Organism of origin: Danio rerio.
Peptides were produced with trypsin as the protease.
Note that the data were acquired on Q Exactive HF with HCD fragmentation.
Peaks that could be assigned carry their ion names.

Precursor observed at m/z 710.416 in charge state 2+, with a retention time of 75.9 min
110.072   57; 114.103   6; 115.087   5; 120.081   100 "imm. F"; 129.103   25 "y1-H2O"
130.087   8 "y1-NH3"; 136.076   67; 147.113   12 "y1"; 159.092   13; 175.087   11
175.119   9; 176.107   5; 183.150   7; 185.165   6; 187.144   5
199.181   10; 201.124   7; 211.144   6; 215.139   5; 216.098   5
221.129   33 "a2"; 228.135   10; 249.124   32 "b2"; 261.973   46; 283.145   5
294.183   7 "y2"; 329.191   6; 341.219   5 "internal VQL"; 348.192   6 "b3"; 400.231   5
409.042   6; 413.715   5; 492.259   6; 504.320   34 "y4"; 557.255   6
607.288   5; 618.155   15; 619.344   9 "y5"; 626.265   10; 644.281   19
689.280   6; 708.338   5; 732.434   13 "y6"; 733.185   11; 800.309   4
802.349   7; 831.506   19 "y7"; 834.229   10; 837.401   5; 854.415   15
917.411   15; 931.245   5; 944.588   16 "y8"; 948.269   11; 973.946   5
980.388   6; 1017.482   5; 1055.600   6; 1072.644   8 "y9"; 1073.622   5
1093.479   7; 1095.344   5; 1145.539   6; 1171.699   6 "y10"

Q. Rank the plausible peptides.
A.
* TFVQLVLDPIFK, probability 0.99

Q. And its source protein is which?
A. Elongation factor 2a.2 isoform X1 (eef2a.2, A0AC58IEY8), residues 287 to 298.

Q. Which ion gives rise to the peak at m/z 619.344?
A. It is y5 at m/z 619.344: the last 5 residues (DPIFK), charge 1+.

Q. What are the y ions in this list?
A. y1, y2, y4, y5, y6, y7, y8, y9 and y10.

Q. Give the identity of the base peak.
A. The peak at m/z 120.081 is the ion imm. F, which here means the immonium ion of phenylalanine.